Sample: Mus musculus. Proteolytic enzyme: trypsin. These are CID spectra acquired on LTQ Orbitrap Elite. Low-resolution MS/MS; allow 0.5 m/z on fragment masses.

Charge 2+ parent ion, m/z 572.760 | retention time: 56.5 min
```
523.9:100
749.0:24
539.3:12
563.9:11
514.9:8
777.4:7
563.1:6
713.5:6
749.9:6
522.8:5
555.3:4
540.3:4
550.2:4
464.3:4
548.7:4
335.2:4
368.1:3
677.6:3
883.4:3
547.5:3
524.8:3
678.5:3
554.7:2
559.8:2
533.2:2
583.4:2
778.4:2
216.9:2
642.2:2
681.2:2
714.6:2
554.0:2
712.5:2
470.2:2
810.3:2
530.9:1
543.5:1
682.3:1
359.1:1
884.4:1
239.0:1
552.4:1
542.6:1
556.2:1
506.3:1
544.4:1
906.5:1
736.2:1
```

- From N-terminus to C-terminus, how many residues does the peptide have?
  10 residues long.

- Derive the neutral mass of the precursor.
  Mass (neutral) 1143.505 Da, computed as (m/z − 1.00728) × 2.

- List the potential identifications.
  S[+79.9663]AESLLESTK
Confidence in the match: 0.99

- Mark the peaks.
  335.2 is y3; 464.3 is y4; 777.4 is y7; 368.1 is b3; 470.2 is b5-98; 550.2 is b5-18; 583.4 is b6-98; 523.9 is precursor-98^2; 563.9 is precursor-18^2; 778.4 is y7 M+1

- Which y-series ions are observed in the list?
  y3, y4 and y7.